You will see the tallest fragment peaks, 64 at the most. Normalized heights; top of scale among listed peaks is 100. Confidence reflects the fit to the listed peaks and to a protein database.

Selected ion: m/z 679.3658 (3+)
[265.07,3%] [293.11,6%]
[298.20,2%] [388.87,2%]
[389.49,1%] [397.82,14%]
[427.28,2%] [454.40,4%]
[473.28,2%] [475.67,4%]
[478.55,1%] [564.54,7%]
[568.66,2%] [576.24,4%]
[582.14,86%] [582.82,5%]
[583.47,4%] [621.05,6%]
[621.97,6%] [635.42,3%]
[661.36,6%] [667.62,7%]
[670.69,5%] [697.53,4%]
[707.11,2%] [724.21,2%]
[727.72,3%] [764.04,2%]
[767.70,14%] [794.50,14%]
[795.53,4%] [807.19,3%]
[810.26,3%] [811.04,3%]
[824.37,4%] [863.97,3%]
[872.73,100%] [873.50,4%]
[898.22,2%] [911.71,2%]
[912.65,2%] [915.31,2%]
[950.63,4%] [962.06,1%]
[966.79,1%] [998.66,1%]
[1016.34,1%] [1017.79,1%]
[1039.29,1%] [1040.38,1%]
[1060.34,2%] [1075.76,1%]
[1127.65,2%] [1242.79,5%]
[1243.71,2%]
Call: YEPLFDK(+8)VELPNGVELR(+10)
Posterior probability: 0.99
Modified residues: a heavy SILAC label on K7 and a heavy SILAC label on R17
Molecular formula: C81[13C]12H144N16[15N]6O28
Calculated mass: 2035.0745 Da
Intensity explained: 71%
Bonds covered: 7 of 16
Observed mass: 2035.076 Da
Annotation: y5+ at 583.47; y6+ at 697.53; y7+ at 794.50; y7++ at 397.82; y8++ at 454.40; y13++ at 767.70; y14++ at 824.37; y15++ at 872.73; y15+++ at 582.14; b2+ at 293.11; b10+ at 1242.79; b11++ at 670.69; b12++ at 727.72; y7+ iso1 at 795.53; b10+ iso1 at 1243.71

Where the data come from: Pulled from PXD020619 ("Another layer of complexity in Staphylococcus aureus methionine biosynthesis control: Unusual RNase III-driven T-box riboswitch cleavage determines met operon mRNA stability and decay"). The sample derives from Staphylococcus aureus subsp. aureus str. Newman. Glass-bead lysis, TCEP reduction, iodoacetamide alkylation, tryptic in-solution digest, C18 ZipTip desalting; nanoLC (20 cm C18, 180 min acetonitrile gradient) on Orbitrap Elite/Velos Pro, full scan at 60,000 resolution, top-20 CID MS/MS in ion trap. Experimental condition: strain: Newman; material: cells; medium: chemically defined medium without methionine; treatment: methionine addition after methionine deprivation; dose: 10 mM methionine. Digest: trypsin. Fragment m/z values are accurate only to about 0.5.